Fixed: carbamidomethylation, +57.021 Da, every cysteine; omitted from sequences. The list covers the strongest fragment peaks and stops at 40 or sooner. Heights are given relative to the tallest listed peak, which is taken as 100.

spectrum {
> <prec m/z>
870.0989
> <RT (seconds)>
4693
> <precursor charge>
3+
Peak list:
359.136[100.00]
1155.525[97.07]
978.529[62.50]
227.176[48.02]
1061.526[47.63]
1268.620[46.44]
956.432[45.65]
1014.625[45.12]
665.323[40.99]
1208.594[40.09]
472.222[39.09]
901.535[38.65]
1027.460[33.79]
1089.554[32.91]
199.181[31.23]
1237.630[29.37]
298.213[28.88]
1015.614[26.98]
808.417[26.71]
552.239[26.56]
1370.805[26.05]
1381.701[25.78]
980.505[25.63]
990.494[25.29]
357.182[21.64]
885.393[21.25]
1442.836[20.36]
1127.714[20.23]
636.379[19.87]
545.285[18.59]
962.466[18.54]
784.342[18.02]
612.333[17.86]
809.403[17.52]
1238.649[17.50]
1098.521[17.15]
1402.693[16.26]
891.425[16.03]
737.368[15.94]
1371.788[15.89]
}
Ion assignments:
545.285 y10-NH3^2
552.239 b5
636.379 y5
665.323 b6
891.425 b8
978.529 y9
990.494 b9
1061.526 b10
1089.554 y10-NH3
1208.594 b11
1237.630 y11
Candidates, best first:
- GELDHLPEVAFYMQGGIDDVFKK (prob. 90%)
Formula: C119H178N28O36S; Calculated monoisotopic mass: 2607.2679 Da; Precursor mass error: +2.7 ppm; Share of listed intensity explained: 28%; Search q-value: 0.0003; Observed mass: 2607.275 Da; Stretches of unproven order: G1-H5, P7-E8, M13-Q14, G15-D18, D19-K23

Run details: The sample was digested using trypsin. Fragmentation method: HCD.